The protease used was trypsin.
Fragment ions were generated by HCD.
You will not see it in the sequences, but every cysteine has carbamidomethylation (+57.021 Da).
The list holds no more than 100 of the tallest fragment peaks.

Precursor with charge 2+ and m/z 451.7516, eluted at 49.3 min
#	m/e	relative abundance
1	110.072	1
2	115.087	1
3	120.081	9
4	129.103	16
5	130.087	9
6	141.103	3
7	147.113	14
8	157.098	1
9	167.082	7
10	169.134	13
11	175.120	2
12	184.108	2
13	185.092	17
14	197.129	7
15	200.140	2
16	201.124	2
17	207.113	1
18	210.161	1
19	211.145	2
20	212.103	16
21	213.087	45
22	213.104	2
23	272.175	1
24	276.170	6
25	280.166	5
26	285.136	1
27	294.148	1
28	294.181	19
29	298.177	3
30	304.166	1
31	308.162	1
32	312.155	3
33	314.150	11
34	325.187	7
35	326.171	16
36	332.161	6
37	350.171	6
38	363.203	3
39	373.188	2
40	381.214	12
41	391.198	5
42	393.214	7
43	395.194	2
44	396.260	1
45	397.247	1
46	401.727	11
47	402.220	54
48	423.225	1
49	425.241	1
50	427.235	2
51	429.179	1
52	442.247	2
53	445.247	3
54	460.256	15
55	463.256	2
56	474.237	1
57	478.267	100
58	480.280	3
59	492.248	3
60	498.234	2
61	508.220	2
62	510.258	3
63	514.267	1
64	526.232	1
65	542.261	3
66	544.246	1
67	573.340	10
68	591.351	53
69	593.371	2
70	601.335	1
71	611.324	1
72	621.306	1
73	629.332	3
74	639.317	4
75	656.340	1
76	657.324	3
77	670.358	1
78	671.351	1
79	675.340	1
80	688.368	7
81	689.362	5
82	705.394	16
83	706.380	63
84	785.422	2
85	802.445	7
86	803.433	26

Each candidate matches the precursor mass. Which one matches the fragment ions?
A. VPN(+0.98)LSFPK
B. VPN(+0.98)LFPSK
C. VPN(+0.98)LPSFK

It is C, VPN(+0.98)LPSFK.

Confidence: 0.99
Ion assignments:
m/z 120.081: immonium F
m/z 129.103: y(1)-18
m/z 130.087: y(1)-17
m/z 147.113: y(1)
m/z 157.098: internal PS-28
m/z 167.082: internal PS-18
m/z 169.134: a(2)
m/z 185.092: internal PS
m/z 197.129: b(2)
m/z 211.145: internal LP
m/z 213.087: internal PN(+0.98)
m/z 276.170: y(2)-18
m/z 280.166: internal LPS-18
m/z 294.148: b(3)-18
m/z 294.181: y(2)
m/z 298.177: internal LPS
m/z 312.155: b(3)
m/z 314.150: internal PSF-18
m/z 326.171: internal PN(+0.98)L
m/z 332.161: internal PSF
m/z 363.203: y(3)-18
m/z 381.214: y(3)
m/z 393.214: y(7)-18^2
m/z 397.247: a(4)
m/z 402.220: y(7)^2
m/z 423.225: internal PN(+0.98)LP
m/z 425.241: b(4)
m/z 445.247: internal LPSF
m/z 460.256: y(4)-18
m/z 478.267: y(4)
m/z 510.258: internal PN(+0.98)LPS
m/z 573.340: y(5)-18
m/z 591.351: y(5)
m/z 657.324: internal PN(+0.98)LPSF
m/z 688.368: y(6)-18
m/z 706.380: y(6)
m/z 785.422: y(7)-18
m/z 803.433: y(7)